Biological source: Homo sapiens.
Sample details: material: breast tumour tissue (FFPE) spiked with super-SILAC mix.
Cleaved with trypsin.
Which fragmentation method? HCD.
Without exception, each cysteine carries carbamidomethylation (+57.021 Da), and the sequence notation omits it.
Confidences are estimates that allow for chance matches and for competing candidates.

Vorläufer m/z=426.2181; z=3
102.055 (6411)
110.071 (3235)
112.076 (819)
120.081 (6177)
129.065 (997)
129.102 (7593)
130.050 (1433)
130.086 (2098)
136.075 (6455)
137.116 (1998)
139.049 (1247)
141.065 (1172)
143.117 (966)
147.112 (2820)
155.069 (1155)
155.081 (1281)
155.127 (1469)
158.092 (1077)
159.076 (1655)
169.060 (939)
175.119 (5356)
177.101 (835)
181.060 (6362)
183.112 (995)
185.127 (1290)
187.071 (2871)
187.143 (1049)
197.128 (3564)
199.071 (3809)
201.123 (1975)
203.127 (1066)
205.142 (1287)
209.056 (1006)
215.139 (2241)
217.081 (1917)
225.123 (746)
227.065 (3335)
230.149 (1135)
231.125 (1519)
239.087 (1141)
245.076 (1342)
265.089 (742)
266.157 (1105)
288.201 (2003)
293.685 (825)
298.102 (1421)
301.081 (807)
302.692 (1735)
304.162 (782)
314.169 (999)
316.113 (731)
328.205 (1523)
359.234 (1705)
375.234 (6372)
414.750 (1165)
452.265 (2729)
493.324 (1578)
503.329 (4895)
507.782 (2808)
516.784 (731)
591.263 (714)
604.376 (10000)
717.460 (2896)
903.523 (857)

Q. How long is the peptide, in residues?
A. 11 amino acid residues.

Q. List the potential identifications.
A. EDEGEITKSLR
Confidence: 99%
Alternative assignments: n/a

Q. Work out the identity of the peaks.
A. 102.055 (a(1)) | 158.092 (y(1)-NH3) | 159.076 (int(EG-CO)) | 169.060 (int(EG-H2O)) | 175.119 (y(1)) | 183.112 (int(SL-H2O)) | 187.071 (int(EG)) | 187.143 (int(IT-CO)) | 197.128 (int(IT-H2O)) | 201.123 (int(SL)) | 215.139 (int(IT)) | 217.081 (a(2)) | 227.065 (b(2)-H2O) | 230.149 (int(TK)) | 245.076 (b(2)) | 288.201 (y(2)) | 293.685 (y(5)-H2O(2+)) | 298.102 (int(EGE-H2O)) | 302.692 (y(5)(2+)) | 316.113 (int(EGE)) | 359.234 (y(6)(2+)) | 375.234 (y(3)) | 414.750 (y(7)-H2O(2+)) | 452.265 (y(8)(2+)) | 503.329 (y(4)) | 507.782 (y(9)-H2O(2+)) | 516.784 (y(9)(2+)) | 604.376 (y(5)) | 717.460 (y(6)) | 903.523 (y(8))

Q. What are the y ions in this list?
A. y1, y2, y3, y4, y5, y6, y8 and y9.

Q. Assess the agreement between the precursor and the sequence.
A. A theoretical m/z of 426.2175 puts the error at +1.4 ppm.